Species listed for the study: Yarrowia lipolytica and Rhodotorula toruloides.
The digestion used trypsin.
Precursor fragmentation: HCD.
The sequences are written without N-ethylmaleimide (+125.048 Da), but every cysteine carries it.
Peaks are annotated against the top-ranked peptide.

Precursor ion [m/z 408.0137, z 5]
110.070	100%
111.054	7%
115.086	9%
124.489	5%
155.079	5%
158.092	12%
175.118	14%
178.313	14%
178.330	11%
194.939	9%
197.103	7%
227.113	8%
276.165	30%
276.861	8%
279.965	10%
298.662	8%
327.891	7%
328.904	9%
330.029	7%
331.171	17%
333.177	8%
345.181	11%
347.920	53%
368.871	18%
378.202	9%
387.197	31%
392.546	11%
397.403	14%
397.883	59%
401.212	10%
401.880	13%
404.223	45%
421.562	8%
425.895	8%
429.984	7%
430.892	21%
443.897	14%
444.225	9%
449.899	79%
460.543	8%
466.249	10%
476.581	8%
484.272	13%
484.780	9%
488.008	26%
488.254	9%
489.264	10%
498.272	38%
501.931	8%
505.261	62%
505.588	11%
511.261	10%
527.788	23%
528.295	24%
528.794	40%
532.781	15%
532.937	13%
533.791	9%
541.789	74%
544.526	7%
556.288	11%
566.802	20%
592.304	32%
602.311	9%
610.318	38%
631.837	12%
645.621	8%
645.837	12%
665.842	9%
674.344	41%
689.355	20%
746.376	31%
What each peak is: y1 +R at 175.118 | y2 +T at 276.165 | y3 +Q at 404.223 | y5 +ST at 592.304 | y6 +P at 689.355 | y6^2+ at 345.181 | y7 +G at 746.376 | b3 +SSR at 331.171 | b10^2+ at 498.272 | b11^2+ +S at 541.789 | b12^2+ +H at 610.318 | b13^2+ +A at 645.837 | b13^3+ at 430.892 | b14^2+ +G at 674.344 | b14^3+ at 449.899 | b16^3+ +PS at 511.261 | y1-NH3 at 158.092 | y3-NH3 at 387.197 | b10-H2O^2+ at 489.264 | b11-H2O^2+ at 532.781 | H immonium at 110.070
Peptide: SSRPTARPAASHAGPSTQTR (prob. 99%)
Monoisotopic mass: 2035.0307 Da
Matched intensity: 49%
Cleavages seen: 11 of 19
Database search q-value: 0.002
Residues whose order the peaks leave open: S1-R3, P4-A10